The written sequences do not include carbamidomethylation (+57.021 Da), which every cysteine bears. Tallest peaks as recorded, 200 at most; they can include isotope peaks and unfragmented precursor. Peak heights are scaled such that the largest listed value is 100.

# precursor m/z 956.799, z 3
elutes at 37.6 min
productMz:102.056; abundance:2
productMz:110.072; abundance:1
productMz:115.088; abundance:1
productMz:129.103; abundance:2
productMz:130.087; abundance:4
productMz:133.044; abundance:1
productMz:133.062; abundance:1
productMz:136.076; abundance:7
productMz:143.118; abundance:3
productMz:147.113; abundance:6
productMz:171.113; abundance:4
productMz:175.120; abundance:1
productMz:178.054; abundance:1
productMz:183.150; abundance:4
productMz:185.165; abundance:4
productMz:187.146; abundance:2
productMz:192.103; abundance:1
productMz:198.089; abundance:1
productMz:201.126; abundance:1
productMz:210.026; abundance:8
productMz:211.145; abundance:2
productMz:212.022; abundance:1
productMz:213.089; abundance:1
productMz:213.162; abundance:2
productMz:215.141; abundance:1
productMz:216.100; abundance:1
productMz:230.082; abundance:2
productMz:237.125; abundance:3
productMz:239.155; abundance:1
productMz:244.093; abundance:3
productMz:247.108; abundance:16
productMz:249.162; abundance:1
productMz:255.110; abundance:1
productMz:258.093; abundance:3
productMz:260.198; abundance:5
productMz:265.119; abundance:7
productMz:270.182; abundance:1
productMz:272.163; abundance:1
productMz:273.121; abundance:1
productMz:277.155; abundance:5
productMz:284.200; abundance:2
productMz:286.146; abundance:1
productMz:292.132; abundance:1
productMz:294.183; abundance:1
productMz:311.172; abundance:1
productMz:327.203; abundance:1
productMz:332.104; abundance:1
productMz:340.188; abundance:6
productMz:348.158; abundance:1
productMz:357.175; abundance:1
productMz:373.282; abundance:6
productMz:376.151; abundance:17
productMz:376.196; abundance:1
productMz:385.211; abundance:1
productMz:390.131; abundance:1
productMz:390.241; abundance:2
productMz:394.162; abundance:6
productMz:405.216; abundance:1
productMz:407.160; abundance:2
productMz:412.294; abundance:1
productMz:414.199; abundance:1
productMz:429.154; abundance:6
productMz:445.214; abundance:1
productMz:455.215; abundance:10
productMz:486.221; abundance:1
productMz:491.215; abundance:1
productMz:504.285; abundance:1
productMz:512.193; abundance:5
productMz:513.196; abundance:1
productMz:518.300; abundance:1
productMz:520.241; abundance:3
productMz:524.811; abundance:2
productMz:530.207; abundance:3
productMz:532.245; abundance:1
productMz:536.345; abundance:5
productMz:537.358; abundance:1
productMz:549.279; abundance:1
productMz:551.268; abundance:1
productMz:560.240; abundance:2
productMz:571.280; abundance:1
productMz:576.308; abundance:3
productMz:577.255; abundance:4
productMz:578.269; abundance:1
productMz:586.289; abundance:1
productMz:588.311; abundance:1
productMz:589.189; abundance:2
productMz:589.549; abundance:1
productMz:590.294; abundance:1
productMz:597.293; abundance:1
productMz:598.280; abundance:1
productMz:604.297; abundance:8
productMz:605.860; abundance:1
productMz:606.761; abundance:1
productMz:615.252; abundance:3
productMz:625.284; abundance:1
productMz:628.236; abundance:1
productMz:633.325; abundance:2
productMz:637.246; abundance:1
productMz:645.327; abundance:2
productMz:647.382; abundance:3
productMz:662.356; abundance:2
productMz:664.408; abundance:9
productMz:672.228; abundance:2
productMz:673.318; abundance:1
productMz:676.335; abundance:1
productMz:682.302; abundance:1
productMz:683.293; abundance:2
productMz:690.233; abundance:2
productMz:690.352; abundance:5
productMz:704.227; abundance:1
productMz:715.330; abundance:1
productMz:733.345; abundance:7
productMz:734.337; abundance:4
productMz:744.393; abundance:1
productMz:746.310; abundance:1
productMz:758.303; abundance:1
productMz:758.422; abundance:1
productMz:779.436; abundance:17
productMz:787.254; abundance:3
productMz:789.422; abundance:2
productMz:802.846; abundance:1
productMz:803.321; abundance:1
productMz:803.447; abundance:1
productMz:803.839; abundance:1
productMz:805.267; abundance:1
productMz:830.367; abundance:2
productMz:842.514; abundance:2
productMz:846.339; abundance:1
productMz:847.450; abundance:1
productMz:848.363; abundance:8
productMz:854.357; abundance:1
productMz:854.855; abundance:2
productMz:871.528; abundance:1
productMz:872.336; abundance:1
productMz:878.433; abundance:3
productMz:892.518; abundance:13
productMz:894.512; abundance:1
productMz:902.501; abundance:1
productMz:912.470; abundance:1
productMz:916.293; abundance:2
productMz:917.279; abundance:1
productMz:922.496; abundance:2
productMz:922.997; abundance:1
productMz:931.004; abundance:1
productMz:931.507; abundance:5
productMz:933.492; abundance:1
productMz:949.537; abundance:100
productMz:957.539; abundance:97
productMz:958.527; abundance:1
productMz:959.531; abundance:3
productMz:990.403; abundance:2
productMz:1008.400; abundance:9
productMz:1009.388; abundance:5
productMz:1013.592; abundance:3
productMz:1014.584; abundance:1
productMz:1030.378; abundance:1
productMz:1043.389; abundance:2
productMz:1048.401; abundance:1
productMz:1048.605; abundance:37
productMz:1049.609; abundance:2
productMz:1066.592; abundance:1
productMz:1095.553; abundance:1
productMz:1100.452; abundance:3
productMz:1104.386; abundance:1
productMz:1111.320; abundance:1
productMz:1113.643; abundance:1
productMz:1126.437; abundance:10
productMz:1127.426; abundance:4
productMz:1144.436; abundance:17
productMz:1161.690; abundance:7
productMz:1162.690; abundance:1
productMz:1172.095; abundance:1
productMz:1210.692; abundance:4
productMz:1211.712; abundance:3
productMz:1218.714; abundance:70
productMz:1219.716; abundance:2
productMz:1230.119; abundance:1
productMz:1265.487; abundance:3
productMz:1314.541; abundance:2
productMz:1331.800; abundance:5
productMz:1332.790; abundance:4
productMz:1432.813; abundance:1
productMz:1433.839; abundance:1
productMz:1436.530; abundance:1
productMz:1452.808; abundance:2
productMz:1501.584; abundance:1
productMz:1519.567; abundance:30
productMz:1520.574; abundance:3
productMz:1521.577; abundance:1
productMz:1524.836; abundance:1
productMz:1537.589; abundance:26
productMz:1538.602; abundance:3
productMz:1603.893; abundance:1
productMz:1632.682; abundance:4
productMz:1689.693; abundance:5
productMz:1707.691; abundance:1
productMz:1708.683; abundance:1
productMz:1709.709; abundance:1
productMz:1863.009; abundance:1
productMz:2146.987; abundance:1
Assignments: 147.113 (y1 +K) | 260.198 (y2 +L) | 373.282 (y3 +L) | 187.146 (y3^2+) | 536.345 (y4 +Y) | 664.408 (y5 +Q) | 779.436 (y6 +D) | 892.518 (y7 +I) | 949.537 (y8 +G) | 1048.605 (y9 +V) | 524.811 (y9^2+) | 1161.690 (y10 +L) | 1218.714 (y11 +G) | 1331.800 (y12 +I) | 1603.893 (y15 +GNT) | 931.004 (y17^2+ +PC) | 265.119 (b2 +YT) | 394.162 (b3 +E) | 491.215 (b4 +P) | 604.297 (b5 +I) | 733.345 (b6 +E) | 848.363 (b7 +D) | 1008.400 (b8 +C) | 1265.487 (b10 +PC) | 1537.589 (b13 +GNT) | 1707.691 (b15 +IG) | 129.103 (y1-H2O) | 130.087 (y1-NH3) | 647.382 (y5-NH3) | 922.496 (y17-NH3^2+) | 247.108 (b2-H2O) | 376.151 (b3-H2O) | 586.289 (b5-H2O) | 715.330 (b6-H2O) | 830.367 (b7-H2O) | 990.403 (b8-H2O) | 1519.567 (b13-H2O) | 1632.682 (b14-H2O) | 1689.693 (b15-H2O) | 237.125 (a2) | 576.308 (a5) | 143.118 (internal-IG-CO) | 171.113 (internal-IG) | 183.150 (internal-PI-CO) | 185.165 (internal-LV-CO) | 198.089 (internal-NT-H2O) | 211.145 (internal-PI) | 213.162 (internal-LV) | 215.141 (internal-TI) | 216.100 (internal-NT) | 244.093 (internal-DQ) | 249.162 (internal-YL-CO) | 255.110 (internal-GNT-H2O) | 258.093 (internal-CP) | 270.182 (internal-GLV) | 272.163 (internal-TIG) | 273.121 (internal-GNT) | 277.155 (internal-YL) | 284.200 (internal-IGL) | 292.132 (internal-QY) | 327.203 (internal-GLVG) | 332.104 (internal-CGN) | 340.188 (internal-EPI) | 357.175 (internal-IDQ) | 385.211 (internal-VGID) | 390.241 (internal-YLL) | 405.216 (internal-QYL) | 407.160 (internal-DQY) | 414.199 (internal-GIDQ) | 429.154 (internal-PCGN) | 455.215 (internal-PIED) | 518.300 (internal-QYLL) | 520.241 (internal-IDQY) | 530.207 (internal-PCGNT) | 102.056 (imm E) | 133.044 (imm C(cam)) | 136.076 (imm Y) | 922.997 (y17-NH3^2+ 13C) | 1049.609 (y9 13C) | 1162.690 (y10 13C) | 1219.716 (y11 13C) | 1520.574 (b13-H2O 13C) | 1521.577 (b13-H2O 13C2) | 1538.602 (b13 13C) | 1708.683 (b15 13C)
Top candidate: YTEPIEDCPCGNTIGLVGIDQYLLK (secure)
Modified residues: only the fixed ones
Chemical formula: C126H198N30O42S2
Monoisotopic mass: 2867.3721 Da
Intensity explained: 65%
Bonds covered: 20 of 24
Observed mass: 2867.375 Da

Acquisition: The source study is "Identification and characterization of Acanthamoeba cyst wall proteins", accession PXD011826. Sample: Acanthamoeba castellanii str. Neff. Proteins were cut into peptides with trypsin.